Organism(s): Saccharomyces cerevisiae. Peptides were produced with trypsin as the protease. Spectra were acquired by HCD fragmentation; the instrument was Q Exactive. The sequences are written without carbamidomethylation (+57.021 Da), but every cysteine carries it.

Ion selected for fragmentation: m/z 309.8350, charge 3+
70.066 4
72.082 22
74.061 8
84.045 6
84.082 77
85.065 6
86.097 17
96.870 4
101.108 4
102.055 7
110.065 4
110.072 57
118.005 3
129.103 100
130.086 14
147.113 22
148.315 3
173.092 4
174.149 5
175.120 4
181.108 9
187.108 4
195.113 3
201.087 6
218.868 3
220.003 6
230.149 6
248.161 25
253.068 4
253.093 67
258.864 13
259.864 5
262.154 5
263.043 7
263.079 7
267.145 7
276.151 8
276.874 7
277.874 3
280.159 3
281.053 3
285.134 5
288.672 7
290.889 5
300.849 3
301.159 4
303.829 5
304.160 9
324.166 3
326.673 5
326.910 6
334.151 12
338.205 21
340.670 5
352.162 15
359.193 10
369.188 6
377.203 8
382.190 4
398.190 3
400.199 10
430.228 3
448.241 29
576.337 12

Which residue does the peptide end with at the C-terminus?
Lysine, written K.

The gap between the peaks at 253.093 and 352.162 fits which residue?
Taking the difference yields 99.069, in agreement with valine (V), residue mass 99.068.

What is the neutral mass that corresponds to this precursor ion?
That works out to 926.483 Da: (m/z − 1.00728) × 3.

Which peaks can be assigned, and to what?
imm. V 72.082
y_1++ 74.061
imm. E-H2O 84.045
imm. K-NH3 84.082
imm. K 101.108
imm. E 102.055
imm. H 110.072
y_1-H2O 129.103
y_1-NH3 130.086
y_1 147.113
internal AE-CO 173.092
internal AE 201.087
y_2-H2O 230.149
y_2 248.161
b_2 253.093
b_5-H2O++ 267.145
b_5++ 276.151
y_5-NH3++ 280.159
y_5++ 288.672
precursor-H2O+++ 303.829
precursor-NH3+++ 304.160
a_3 324.166
b_3-H2O 334.151
y_6++ 338.205
b_6++ 340.670
b_3 352.162
y_3-H2O 359.193
y_3 377.203
b_7-H2O++ 382.190
y_4-H2O 430.228
y_4 448.241
y_5 576.337

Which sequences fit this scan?
1) HDVKAETK 99%

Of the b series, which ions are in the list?
b2, b3, b5 and b6.